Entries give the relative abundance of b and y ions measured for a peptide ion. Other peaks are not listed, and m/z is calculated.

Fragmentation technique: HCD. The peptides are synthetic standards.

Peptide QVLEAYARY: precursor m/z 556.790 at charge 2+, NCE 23
- 182.08 [5] (y1)
- 228.13 [41] (b2)
- 286.64 [1] (y4²⁺)
- 322.16 [1] (y5²⁺)
- 338.18 [9] (y2)
- 341.22 [11] (b3)
- 386.68 [4] (y6²⁺)
- 409.22 [26] (y3)
- 443.23 [22] (y7²⁺)
- 466.25 [7] (b8²⁺)
- 470.26 [5] (b4)
- 492.76 [1] (y8²⁺)
- 541.30 [4] (b5)
- 572.28 [55] (y4)
- 643.32 [80] (y5)
- 704.36 [2] (b6)
- 772.36 [63] (y6)
- 775.40 [1] (b7)
- 885.45 [100] (y7)
- 984.51 [4] (y8)

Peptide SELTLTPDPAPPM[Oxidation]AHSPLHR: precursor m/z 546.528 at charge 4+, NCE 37
- 175.12 [34] (y1)
- 217.08 [35] (b2)
- 330.17 [9] (b3)
- 386.87 [6] (y10³⁺)
- 431.21 [8] (b4)
- 442.90 [4] (y12³⁺)
- 522.31 [13] (y4)
- 531.27 [25] (y9²⁺)
- 544.30 [3] (b5)
- 579.80 [100] (y10²⁺)
- 609.35 [16] (y5)
- 615.31 [7] (y11²⁺)
- 645.35 [20] (b6)
- 656.34 [5] (y18³⁺)
- 663.84 [12] (y12²⁺)
- 670.33 [3] (b19³⁺)
- 746.41 [8] (y6)
- 817.44 [7] (y7)
- 1061.53 [6] (y9)

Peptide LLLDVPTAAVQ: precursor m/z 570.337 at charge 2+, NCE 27
- 147.08 [100] (y1)
- 227.18 [18] (b2)
- 246.14 [21] (y2)
- 317.18 [4] (y3)
- 340.26 [4] (b3)
- 455.29 [11] (b4)
- 554.35 [12] (b5)
- 586.32 [42] (y6)
- 823.49 [11] (b8)
- 894.53 [35] (b9)
- 913.50 [4] (y9)
- 993.60 [8] (b10)

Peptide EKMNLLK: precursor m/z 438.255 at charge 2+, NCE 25
- 147.11 [84] (y1)
- 258.14 [5] (b2)
- 260.20 [32] (y2)
- 373.28 [15] (y3)
- 373.73 [32] (y6²⁺)
- 389.19 [4] (b3)
- 487.32 [25] (y4)
- 618.36 [100] (y5)
- 729.40 [19] (b6)

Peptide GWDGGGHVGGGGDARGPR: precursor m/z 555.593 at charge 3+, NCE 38
- 175.12 [54] (y1)
- 244.11 [32] (b2)
- 272.17 [10] (y2)
- 278.67 [100] (y5²⁺)
- 329.19 [14] (y3)
- 450.23 [60] (y10²⁺)
- 499.76 [32] (y11²⁺)
- 556.33 [14] (y5)
- 568.29 [11] (y12²⁺)
- 653.82 [61] (y15²⁺)
- 711.34 [63] (y16²⁺)
- 899.44 [12] (y10)

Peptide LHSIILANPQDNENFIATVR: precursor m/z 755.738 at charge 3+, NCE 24
- 175.12 [7] (y1)
- 251.15 [10] (b2)
- 274.19 [5] (y2)
- 338.18 [4] (b3)
- 339.22 [1] (b6²⁺)
- 374.74 [2] (b7²⁺)
- 375.24 [11] (y3)
- 431.76 [2] (b8²⁺)
- 446.27 [25] (y4)
- 451.27 [7] (b4)
- 480.29 [3] (b9²⁺)
- 532.28 [1] (y9²⁺)
- 544.32 [2] (b10²⁺)
- 559.36 [18] (y5)
- 564.35 [15] (b5)
- 601.83 [2] (b11²⁺)
- 653.82 [1] (y11²⁺)
- 658.85 [1] (b12²⁺)
- 677.43 [15] (b6)
- 702.35 [100] (y12²⁺)
- 706.42 [12] (y6)
- 723.37 [4] (b13²⁺)
- 748.47 [25] (b7)
- 759.37 [9] (y13²⁺)
- 780.39 [2] (b14²⁺)
- 794.89 [1] (y14²⁺)
- 820.47 [20] (y7)
- 851.43 [1] (y15²⁺)
- 853.93 [6] (b15²⁺)
- 862.51 [50] (b8)
- 907.97 [1] (y16²⁺)
- 910.47 [1] (b16²⁺)
- 945.99 [1] (b17²⁺)
- 949.51 [8] (y8)
- 996.51 [1] (b18²⁺)
- 1063.55 [12] (y9)
- 1087.63 [2] (b10)
- 1178.58 [21] (y10)
- 1202.65 [2] (b11)
- 1306.64 [3] (y11)
- 1316.70 [1] (b12)
- 1403.69 [5] (y12)
- 1445.74 [1] (b13)
- 1517.73 [1] (y13)
- 1559.78 [1] (b14)

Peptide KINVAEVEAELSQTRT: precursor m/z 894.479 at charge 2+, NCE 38
- 242.19 [24] (b2)
- 276.17 [15] (y2)
- 356.23 [36] (b3)
- 377.21 [17] (y3)
- 455.30 [22] (b4)
- 505.27 [16] (y4)
- 526.33 [11] (b5)
- 542.29 [5] (b10²⁺)
- 592.30 [35] (y5)
- 655.38 [12] (b6)
- 705.39 [70] (y6)
- 754.45 [7] (b7)
- 834.43 [29] (y7)
- 883.49 [3] (b8)
- 905.47 [89] (y8)
- 954.53 [3] (b9)
- 1034.51 [87] (y9)
- 1083.57 [4] (b10)
- 1133.58 [89] (y10)
- 1262.62 [65] (y11)
- 1333.66 [100] (y12)
- 1432.73 [14] (y13)
- 1546.77 [8] (y14)

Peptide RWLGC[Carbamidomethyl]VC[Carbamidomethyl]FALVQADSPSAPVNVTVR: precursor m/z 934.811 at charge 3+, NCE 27
- 175.12 [6] (y1)
- 343.19 [2] (b2)
- 375.24 [16] (y3)
- 392.74 [5] (y7²⁺)
- 428.26 [4] (y8²⁺)
- 456.27 [4] (b3)
- 466.72 [3] (b7²⁺)
- 520.30 [29] (y10²⁺)
- 540.25 [11] (b8²⁺)
- 563.81 [9] (y11²⁺)
- 575.77 [37] (b9²⁺)
- 588.35 [5] (y5)
- 632.31 [31] (b10²⁺)
- 673.32 [2] (b5)
- 681.84 [10] (b11²⁺)
- 720.88 [3] (y14²⁺)
- 745.87 [4] (b12²⁺)
- 770.41 [2] (y15²⁺)
- 772.39 [9] (b6)
- 781.39 [12] (b13²⁺)
- 784.47 [63] (y7)
- 838.91 [3] (b14²⁺)
- 855.50 [13] (y8)
- 882.42 [6] (b15²⁺)
- 932.42 [7] (b7)
- 936.00 [21] (y18²⁺)
- 942.54 [17] (y9)
- 1039.59 [100] (y10)
- 1079.49 [9] (b8)
- 1126.62 [37] (y11)
- 1150.53 [35] (b9)
- 1214.60 [3] (b22²⁺)
- 1241.65 [43] (y12)
- 1263.61 [44] (b10)
- 1312.69 [26] (y13)
- 1362.68 [32] (b11)
- 1440.74 [23] (y14)
- 1490.74 [9] (b12)
- 1539.81 [5] (y15)
- 1561.78 [3] (b13)
- 1676.80 [5] (b14)
- 1763.84 [10] (b15)

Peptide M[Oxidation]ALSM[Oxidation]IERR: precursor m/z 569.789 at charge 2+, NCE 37
- 175.12 [100] (y1)
- 219.08 [38] (b2)
- 331.22 [68] (y2)
- 332.16 [24] (b3)
- 419.20 [4] (b4)
- 460.26 [8] (y3)
- 460.75 [7] (y7²⁺)
- 496.27 [11] (y8²⁺)
- 573.35 [6] (y4)
- 807.41 [6] (y6)
- 920.50 [7] (y7)

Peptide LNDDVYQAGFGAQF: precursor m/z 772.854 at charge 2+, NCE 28
- 166.09 [40] (y1)
- 228.13 [100] (b2)
- 294.14 [33] (y2)
- 458.19 [14] (b4)
- 557.26 [21] (b5)
- 569.27 [8] (y5)
- 626.29 [26] (y6)
- 697.33 [30] (y7)
- 720.32 [13] (b6)
- 848.38 [14] (b7)
- 988.45 [13] (y9)

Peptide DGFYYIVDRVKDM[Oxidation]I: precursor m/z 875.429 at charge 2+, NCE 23
- 279.14 [31] (y2)
- 320.12 [52] (b3)
- 394.16 [50] (y3)
- 483.19 [31] (b4)
- 522.26 [28] (y4)
- 621.33 [10] (y5)
- 634.34 [29] (y10²⁺)
- 646.25 [47] (b5)
- 678.85 [6] (b11²⁺)
- 715.87 [45] (y11²⁺)
- 736.36 [46] (b12²⁺)
- 759.33 [28] (b6)
- 777.43 [54] (y6)
- 789.41 [11] (y12²⁺)
- 809.88 [80] (b13²⁺)
- 817.92 [100] (y13²⁺)
- 858.40 [9] (b7)
- 892.46 [33] (y7)
- 973.43 [18] (b8)
- 991.52 [53] (y8)
- 1104.61 [38] (y9)
- 1129.53 [7] (b9)
- 1228.60 [28] (b10)
- 1267.67 [29] (y10)
- 1356.69 [41] (b11)
- 1471.72 [19] (b12)

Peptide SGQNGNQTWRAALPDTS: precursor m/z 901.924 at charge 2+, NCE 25
- 207.10 [2] (y2)
- 419.18 [100] (y4)
- 532.26 [16] (y5)
- 600.78 [1] (b11²⁺)
- 636.30 [9] (b12²⁺)
- 692.84 [9] (b13²⁺)
- 741.37 [2] (b14²⁺)
- 830.44 [2] (y8)
- 849.40 [6] (b16²⁺)
- 1016.52 [5] (y9)
- 1117.56 [2] (y10)
- 1129.51 [2] (b10)
- 1200.55 [2] (b11)
- 1245.62 [2] (y11)
- 1271.59 [12] (b12)
- 1384.67 [64] (b13)

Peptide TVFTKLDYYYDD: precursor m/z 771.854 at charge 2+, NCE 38
- 134.04 [43] (y1)
- 201.12 [100] (b2)
- 249.07 [79] (y2)
- 348.19 [23] (b3)
- 412.14 [12] (y3)
- 449.24 [11] (b4)
- 577.33 [3] (b5)
- 690.42 [10] (b6)
- 805.45 [16] (b7)
- 968.51 [12] (b8)
- 1094.47 [2] (y8)